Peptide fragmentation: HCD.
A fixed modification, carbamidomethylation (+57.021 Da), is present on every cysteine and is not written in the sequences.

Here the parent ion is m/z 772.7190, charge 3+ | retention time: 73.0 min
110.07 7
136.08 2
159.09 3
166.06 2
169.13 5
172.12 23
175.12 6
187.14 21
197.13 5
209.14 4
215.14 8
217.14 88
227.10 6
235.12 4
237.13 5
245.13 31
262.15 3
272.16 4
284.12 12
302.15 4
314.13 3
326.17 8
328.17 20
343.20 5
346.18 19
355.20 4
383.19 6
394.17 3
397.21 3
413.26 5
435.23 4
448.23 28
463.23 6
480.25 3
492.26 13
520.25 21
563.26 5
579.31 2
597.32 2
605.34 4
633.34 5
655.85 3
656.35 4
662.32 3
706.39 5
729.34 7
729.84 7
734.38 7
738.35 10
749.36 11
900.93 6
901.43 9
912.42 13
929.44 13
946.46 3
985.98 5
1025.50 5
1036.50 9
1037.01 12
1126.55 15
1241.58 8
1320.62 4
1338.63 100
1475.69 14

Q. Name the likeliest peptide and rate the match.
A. MLTLGPEVHPDTIYSVDWSR
Probability: 0.99

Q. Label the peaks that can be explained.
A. imm H (110.07), imm Y (136.08), imm W (159.09), y1+ (175.12), LT-CO internal (187.14), LT-H2O internal (197.13), VH-CO internal (209.14), LT internal (215.14), a2+ (217.14), PE internal (227.10), HP internal (235.12), VH internal (237.13), b2+ (245.13), y2+ (262.15), TLG internal (272.16), GPE internal (284.12), PDT internal (314.13), PEV internal (326.17), b3-H2O+ (328.17), b3+ (346.18), GPEV internal (383.19), LGPE internal (397.21), y3+ (448.23), PEVH internal (463.23), y4+ (563.26), y5+ (662.32), y12-H2O++ (729.34), y12-H2O++ iso1 (729.84), y12++ (738.35), y6+ (749.36), y15++ (900.93), y15++ iso1 (901.43), y7+ (912.42), y16++ (929.44), y17++ (985.98), y8+ (1025.50), y18++ (1036.50), y18++ iso1 (1037.01), y9+ (1126.55), y10+ (1241.58), y11-H2O+ (1320.62), y11+ (1338.63), y12+ (1475.69)